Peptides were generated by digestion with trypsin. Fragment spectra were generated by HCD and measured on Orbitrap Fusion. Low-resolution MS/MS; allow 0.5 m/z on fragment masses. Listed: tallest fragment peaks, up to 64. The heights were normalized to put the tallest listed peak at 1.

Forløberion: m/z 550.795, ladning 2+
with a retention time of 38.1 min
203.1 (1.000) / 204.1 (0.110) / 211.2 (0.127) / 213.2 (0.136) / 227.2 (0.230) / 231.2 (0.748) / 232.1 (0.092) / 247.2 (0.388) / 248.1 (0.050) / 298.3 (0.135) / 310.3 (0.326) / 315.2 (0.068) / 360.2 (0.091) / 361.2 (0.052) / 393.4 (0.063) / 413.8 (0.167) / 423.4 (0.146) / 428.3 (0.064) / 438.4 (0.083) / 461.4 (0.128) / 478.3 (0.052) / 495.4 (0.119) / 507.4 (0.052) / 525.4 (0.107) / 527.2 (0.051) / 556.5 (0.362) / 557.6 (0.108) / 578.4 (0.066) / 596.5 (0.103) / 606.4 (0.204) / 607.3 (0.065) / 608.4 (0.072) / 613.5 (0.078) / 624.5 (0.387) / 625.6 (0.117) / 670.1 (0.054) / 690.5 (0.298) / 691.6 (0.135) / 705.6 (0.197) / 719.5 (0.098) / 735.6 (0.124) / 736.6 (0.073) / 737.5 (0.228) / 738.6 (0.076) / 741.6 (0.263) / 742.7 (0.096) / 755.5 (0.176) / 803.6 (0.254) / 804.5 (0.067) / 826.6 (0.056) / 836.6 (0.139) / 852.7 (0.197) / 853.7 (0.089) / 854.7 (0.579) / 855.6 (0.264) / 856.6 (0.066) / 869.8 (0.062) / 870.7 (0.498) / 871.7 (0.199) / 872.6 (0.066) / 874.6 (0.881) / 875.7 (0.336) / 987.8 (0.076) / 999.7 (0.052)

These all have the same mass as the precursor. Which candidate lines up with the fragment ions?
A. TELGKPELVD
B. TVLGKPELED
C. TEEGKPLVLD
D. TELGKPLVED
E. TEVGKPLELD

C
Matched fragment ions of the b and y series: 4 for A, 3 for B, 9 for C, 3 for D and 5 for E.

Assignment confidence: 0.99
Peak assignments: a(2) 203.1; b(2) 231.2; b(8) 854.7; y(8) 870.7; y(2) 247.2; b(6)-H2O 624.5; y(5) 556.5; b(8) 13C 855.6; y(7) 741.6; b(7)-H2O 737.5; y(8) 13C 871.7; b(7) 755.5; b(8)-H2O 836.6; b(2)-H2O 213.2; b(6)-H2O 13C 625.6; y(5) 13C 557.6; y(7) 13C 742.7; b(3) 360.2; a(8) 826.6; y(9) 999.7